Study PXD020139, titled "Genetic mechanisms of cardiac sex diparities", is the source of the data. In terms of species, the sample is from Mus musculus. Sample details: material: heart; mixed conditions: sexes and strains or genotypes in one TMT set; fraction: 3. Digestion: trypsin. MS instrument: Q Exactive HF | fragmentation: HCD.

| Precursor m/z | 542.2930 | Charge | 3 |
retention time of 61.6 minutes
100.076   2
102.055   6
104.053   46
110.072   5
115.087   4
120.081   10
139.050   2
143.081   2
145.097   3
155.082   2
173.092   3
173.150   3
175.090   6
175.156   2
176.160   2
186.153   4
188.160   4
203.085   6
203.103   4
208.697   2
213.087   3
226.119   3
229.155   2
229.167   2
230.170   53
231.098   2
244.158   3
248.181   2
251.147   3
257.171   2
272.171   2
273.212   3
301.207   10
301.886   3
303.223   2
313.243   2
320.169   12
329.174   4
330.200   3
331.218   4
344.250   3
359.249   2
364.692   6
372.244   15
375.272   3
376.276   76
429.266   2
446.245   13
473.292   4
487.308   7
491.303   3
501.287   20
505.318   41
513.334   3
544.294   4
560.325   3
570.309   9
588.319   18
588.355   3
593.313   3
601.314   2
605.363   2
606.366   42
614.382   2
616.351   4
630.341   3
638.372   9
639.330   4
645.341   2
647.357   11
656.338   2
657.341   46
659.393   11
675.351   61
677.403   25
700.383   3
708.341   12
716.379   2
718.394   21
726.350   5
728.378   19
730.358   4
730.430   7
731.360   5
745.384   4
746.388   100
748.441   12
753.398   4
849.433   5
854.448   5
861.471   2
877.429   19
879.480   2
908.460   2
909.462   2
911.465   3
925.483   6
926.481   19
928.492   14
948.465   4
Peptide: [TMT6plex]-AAESSAMAATEK[TMT6plex]
Confidence in the match: 99%
Elemental formula: C62[13C]8H119N15[15N]2O24S
Calculated monoisotopic mass: 1623.8544 Da
Matched intensity: 76%
Backbone bonds with an ion: 11 of 11
From protein: NADH dehydrogenase [ubiquinone] 1 alpha subcomplex subunit 7 (Ndufa7, Q9Z1P6)
Protein positions: 81-92
Species: Mus musculus
Neutral mass: 1623.857 Da
Residues whose order the peaks leave open: none
Annotated peaks:
102.055,imm E
104.053,imm M
115.087,internal-AA-CO
143.081,internal-AA
145.097,internal-AT-CO
155.082,internal-AT-H2O
173.092,internal-AT
175.090,internal-AM-CO
203.085,internal-AM
203.103,internal-TE-CO
213.087,internal-TE-H2O
230.170,cleaved tag
231.098,internal-TE
244.158,y_2-H2O++
273.212,a_1+
301.207,b_1+
330.200,y_4-H2O++
344.250,a_2+
359.249,y_1-NH3+
372.244,b_2+
376.276,y_1+
473.292,a_3+
487.308,y_2-H2O+
501.287,b_3+
505.318,y_2+
560.325,a_4+
570.309,b_4-H2O+
588.319,b_4+
588.355,y_3-H2O+
606.366,y_3+
647.357,a_5+
657.341,b_5-H2O+
659.393,y_4-H2O+
675.351,b_5+
677.403,y_4+
718.394,a_6+
728.378,b_6-H2O+
730.430,y_5-H2O+
746.388,b_6+
748.441,y_5+
849.433,a_7+
861.471,y_6-H2O+
877.429,b_7+
879.480,y_6+
948.465,b_8+